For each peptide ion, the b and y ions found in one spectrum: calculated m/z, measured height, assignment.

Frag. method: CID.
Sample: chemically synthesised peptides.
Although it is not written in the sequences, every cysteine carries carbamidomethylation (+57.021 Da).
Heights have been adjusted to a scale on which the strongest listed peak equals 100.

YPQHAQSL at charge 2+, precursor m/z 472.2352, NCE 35
<peaks>
{219.134, 57} = y2
{261.123, 8} = b2
{342.177, 5} = y6²⁺
{347.193, 8} = y3
{363.172, 24} = b6²⁺
{389.182, 18} = b3
{390.704, 44} = y7²⁺
{406.688, 72} = b7²⁺
{418.230, 5} = y4
{526.241, 15} = b4
{555.289, 7} = y5
{597.278, 24} = b5
{683.347, 12} = y6
{725.337, 100} = b6
{780.400, 13} = y7
{812.369, 15} = b7
</peaks>

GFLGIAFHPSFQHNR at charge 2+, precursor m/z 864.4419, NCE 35
<peaks>
{289.162, 1} = y2
{318.181, 1} = b3
{375.203, 4} = b4
{426.221, 3} = y3
{443.220, 3} = y7²⁺
{488.287, 2} = b5
{511.749, 4} = y8²⁺
{514.272, 2} = b10²⁺
{554.279, 4} = y4
{559.324, 3} = b6
{585.284, 3} = y9²⁺
{620.802, 8} = y10²⁺
{651.835, 2} = b12²⁺
{677.344, 4} = y11²⁺
{701.348, 5} = y5
{706.392, 19} = b7
{762.397, 11} = y13²⁺
{777.386, 1} = b14²⁺
{788.380, 5} = y6
{835.931, 1} = y14²⁺
{843.451, 49} = b8
{885.433, 100} = y7
{940.504, 2} = b9
{1022.492, 44} = y8
{1027.536, 2} = b10
{1169.560, 23} = y9
{1174.604, 3} = b11
{1240.597, 22} = y10
{1302.663, 4} = b12
{1353.681, 1} = y11
{1410.703, 3} = y12
{1439.722, 2} = b13
{1553.765, 2} = b14
</peaks>

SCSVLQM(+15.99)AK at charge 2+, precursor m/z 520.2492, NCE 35
<peaks>
{218.150, 4} = y2
{247.126, 2} = y4²⁺
{248.070, 35} = b2
{303.668, 3} = y5²⁺
{335.102, 13} = b3
{353.202, 2} = y6²⁺
{365.185, 18} = y3
{396.718, 1} = y7²⁺
{434.170, 18} = b4
{476.733, 13} = y8²⁺
{493.244, 37} = y4
{547.254, 10} = b5
{606.328, 56} = y5
{675.313, 6} = b6
{705.396, 21} = y6
{792.428, 100} = y7
{822.348, 4} = b7
{893.386, 7} = b8
</peaks>

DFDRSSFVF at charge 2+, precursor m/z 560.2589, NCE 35
<peaks>
{166.086, 18} = y1
{263.103, 3} = b2
{265.155, 9} = y2
{267.619, 2} = b4²⁺
{412.223, 5} = y3
{428.185, 6} = b7²⁺
{429.211, 2} = y7²⁺
{477.719, 100} = b8²⁺
{499.255, 1} = y4
{502.745, 3} = y8²⁺
{534.231, 8} = b4
{586.287, 1} = y5
{621.263, 2} = b5
{708.295, 6} = b6
{742.388, 2} = y6
{855.363, 23} = b7
{857.415, 4} = y7
{954.432, 75} = b8
</peaks>

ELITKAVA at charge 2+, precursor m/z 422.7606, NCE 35
<peaks>
{189.123, 30} = y2
{243.134, 32} = b2
{260.160, 16} = y3
{293.184, 5} = b5²⁺
{301.697, 51} = y6²⁺
{328.703, 5} = b6²⁺
{356.218, 24} = b3
{358.239, 5} = y7²⁺
{378.237, 95} = b7²⁺
{388.255, 57} = y4
{457.266, 5} = b4
{489.303, 100} = y5
{602.387, 68} = y6
{656.398, 8} = b6
{715.471, 3} = y7
{755.466, 30} = b7
</peaks>

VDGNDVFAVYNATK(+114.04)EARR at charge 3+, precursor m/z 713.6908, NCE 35
<peaks>
{215.103, 3} = b2
{272.124, 1} = b3
{386.167, 3} = b4
{387.222, 1} = y5²⁺
{402.257, 2} = y3
{437.746, 4} = y6²⁺
{473.265, 1} = y7²⁺
{501.194, 6} = b5
{530.286, 3} = y8²⁺
{531.300, 1} = y4
{600.262, 7} = b6
{611.818, 12} = y9²⁺
{661.352, 10} = y10²⁺
{696.871, 41} = y11²⁺
{747.331, 2} = b7
{770.405, 100} = y12²⁺
{773.438, 1} = y5
{818.368, 2} = b8
{819.939, 28} = y13²⁺
{869.408, 1} = b15²⁺
{874.485, 2} = y6
{877.453, 25} = y14²⁺
{917.436, 1} = b9
{934.474, 10} = y15²⁺
{945.522, 1} = y7
{962.985, 54} = y16²⁺
{982.977, 2} = b17²⁺
{1020.498, 24} = y17²⁺
</peaks>

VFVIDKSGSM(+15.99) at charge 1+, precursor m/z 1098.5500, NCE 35
<peaks>
{346.213, 14} = b3
{397.139, 2} = y4
{459.297, 15} = b4
{525.234, 34} = y5
{574.324, 32} = b5
{640.261, 40} = y6
{702.419, 33} = b6
{753.345, 63} = y7
{789.451, 100} = b7
{846.472, 34} = b8
{852.413, 20} = y8
{933.504, 85} = b9
{999.482, 3} = y9
</peaks>

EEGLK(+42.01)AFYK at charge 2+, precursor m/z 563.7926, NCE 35
<peaks>
{259.092, 4} = b2
{310.176, 24} = y2
{406.239, 4} = y6²⁺
{429.198, 4} = b4
{434.750, 23} = y7²⁺
{457.245, 30} = y3
{528.282, 100} = y4
{599.304, 2} = b5
{670.341, 2} = b6
{698.387, 87} = y5
{811.471, 2} = y6
{817.409, 2} = b7
{868.493, 22} = y7
{980.472, 3} = b8
</peaks>

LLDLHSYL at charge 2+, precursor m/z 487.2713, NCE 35
<peaks>
{227.175, 24} = b2
{295.165, 2} = y2
{342.202, 7} = b3
{374.187, 12} = y6²⁺
{382.197, 2} = y3
{421.724, 30} = b7²⁺
{430.729, 14} = y7²⁺
{455.286, 10} = b4
{519.256, 4} = y4
{592.345, 5} = b5
{632.340, 6} = y5
{679.377, 3} = b6
{747.367, 100} = y6
{842.441, 41} = b7
{860.451, 9} = y7
</peaks>

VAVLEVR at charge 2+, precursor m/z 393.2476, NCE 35
<peaks>
{171.113, 40} = b2
{175.119, 2} = y1
{270.181, 22} = b3
{274.187, 9} = y2
{308.195, 25} = y5²⁺
{343.713, 1} = y6²⁺
{383.265, 10} = b4
{403.230, 25} = y3
{512.308, 4} = b5
{516.314, 55} = y4
{611.376, 2} = b6
{615.382, 100} = y5
{686.420, 10} = y6
</peaks>

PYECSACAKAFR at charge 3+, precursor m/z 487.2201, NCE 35
<peaks>
{261.123, 13} = b2
{296.682, 1} = y5²⁺
{322.187, 3} = y2
{376.697, 4} = y6²⁺
{390.166, 6} = b3
{393.224, 9} = y3
{412.216, 4} = y7²⁺
{455.732, 10} = y8²⁺
{521.319, 5} = y4
{535.747, 31} = y9²⁺
{550.197, 2} = b4
{592.357, 7} = y5
{600.268, 100} = y10²⁺
{637.229, 2} = b5
{681.800, 49} = y11²⁺
{708.266, 1} = b6
{752.387, 4} = y6
{823.424, 1} = y7
{910.456, 2} = y8
{939.333, 1} = b8
</peaks>

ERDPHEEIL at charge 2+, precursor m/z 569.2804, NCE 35
<peaks>
{245.186, 3} = y2
{286.151, 2} = b2
{374.229, 1} = y3
{382.670, 7} = b6²⁺
{401.178, 56} = b3
{447.191, 73} = b7²⁺
{498.231, 1} = b4
{503.733, 100} = b8²⁺
{504.759, 8} = y8²⁺
{635.290, 10} = b5
{737.383, 34} = y6
{764.332, 7} = b6
{852.410, 1} = y7
{893.375, 6} = b7
{1006.459, 1} = b8
</peaks>